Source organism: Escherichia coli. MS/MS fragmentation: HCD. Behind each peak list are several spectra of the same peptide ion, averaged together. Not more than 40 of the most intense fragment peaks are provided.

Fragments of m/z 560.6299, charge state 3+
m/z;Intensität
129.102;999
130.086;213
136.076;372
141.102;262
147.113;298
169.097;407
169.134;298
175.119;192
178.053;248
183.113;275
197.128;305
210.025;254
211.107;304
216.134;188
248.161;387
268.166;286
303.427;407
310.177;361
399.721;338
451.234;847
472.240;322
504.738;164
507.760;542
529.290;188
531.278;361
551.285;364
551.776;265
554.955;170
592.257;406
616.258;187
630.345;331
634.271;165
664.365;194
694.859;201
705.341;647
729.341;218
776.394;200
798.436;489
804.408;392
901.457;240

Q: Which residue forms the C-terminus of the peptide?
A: Residue: lysine (K).

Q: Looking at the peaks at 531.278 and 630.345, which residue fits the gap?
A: Peak-to-peak difference 99.067; matches valine (V), residue mass 99.068.

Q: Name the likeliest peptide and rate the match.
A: KYNYKGQPAVGPETK (confidence 99%)

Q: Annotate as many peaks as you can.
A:
- y1, 147.113
- y2, 248.161
- y5, 531.278
- y6, 630.345
- y8, 798.436
- y8++, 399.721
- y13++, 694.859
- y14++, 776.394
- y1-H2O, 129.102
- y1-NH3, 130.086
- precursor-NH3+++, 554.955
- internal-PAV, 268.166
- internal-PAVGPE, 551.285
- immonium Y, 136.076